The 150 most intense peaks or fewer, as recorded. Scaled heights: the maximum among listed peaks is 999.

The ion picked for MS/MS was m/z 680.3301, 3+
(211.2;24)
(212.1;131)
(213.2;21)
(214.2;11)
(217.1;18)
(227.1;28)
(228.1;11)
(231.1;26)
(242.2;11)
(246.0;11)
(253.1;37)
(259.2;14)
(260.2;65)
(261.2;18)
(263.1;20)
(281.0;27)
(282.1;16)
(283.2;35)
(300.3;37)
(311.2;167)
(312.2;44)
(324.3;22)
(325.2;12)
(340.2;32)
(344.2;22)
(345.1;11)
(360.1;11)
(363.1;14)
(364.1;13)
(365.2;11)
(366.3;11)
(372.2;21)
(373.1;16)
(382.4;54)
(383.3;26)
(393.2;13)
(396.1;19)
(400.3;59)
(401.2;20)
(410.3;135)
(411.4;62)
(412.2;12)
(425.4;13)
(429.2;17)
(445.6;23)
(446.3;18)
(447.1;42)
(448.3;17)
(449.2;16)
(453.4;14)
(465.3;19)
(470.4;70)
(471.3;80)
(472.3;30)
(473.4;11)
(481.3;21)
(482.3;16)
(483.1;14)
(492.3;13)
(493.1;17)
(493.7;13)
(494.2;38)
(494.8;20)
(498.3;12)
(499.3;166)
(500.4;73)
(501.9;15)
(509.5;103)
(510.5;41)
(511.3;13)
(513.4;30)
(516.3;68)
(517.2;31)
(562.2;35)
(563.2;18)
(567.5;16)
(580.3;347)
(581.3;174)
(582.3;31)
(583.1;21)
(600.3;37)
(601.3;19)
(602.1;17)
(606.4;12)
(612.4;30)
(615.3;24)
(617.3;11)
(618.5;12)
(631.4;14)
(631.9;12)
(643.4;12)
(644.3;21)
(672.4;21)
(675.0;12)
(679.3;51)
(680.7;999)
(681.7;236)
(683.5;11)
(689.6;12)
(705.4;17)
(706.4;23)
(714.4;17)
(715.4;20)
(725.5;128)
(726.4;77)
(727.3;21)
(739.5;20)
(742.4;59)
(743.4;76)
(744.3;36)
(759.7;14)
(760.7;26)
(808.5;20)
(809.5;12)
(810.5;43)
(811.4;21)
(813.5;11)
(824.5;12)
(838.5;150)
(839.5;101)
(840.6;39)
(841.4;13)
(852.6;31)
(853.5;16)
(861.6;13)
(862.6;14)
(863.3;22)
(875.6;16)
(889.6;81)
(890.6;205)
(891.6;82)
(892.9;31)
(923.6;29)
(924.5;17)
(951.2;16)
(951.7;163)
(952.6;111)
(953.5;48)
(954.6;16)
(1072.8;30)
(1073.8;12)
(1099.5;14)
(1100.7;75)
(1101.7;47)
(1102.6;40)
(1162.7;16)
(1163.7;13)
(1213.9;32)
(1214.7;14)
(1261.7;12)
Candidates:
1) HDFVPELIPNVVVPSDM[+15.9949]D [very high, 99%]
Modified residues: oxidation on M17
Formula: C91H139N21O30S
Matched intensity: 25%
Backbone bonds with an ion: 9 of 17
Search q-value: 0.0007
Observed mass: 2037.968 Da
Termini: one end was not made by the enzyme
Peak annotations:
m/z 580.3: y5
m/z 581.3: y5 M+1
m/z 499.3: b4
m/z 951.7: b8
m/z 838.5: b7
m/z 725.5: b6
m/z 952.6: b8 M+1
m/z 839.5: b7 M+1
m/z 726.4: b6 M+1
m/z 500.4: b4 M+1
m/z 400.3: b3
m/z 810.5: a7
m/z 253.1: b2
m/z 923.6: a8
m/z 401.2: b3 M+1
m/z 465.3: y4-H2O
m/z 1162.7: b10
m/z 1163.7: b10 M+1
m/z 1261.7: b11

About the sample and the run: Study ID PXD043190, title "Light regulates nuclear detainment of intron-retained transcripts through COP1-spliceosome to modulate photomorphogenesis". The sample analysed here came from Arabidopsis thaliana. Protein cleavage by trypsin. Data were collected with HCD fragmentation on Orbitrap Fusion. Fragment masses are of low resolution, good to about 0.5 m/z.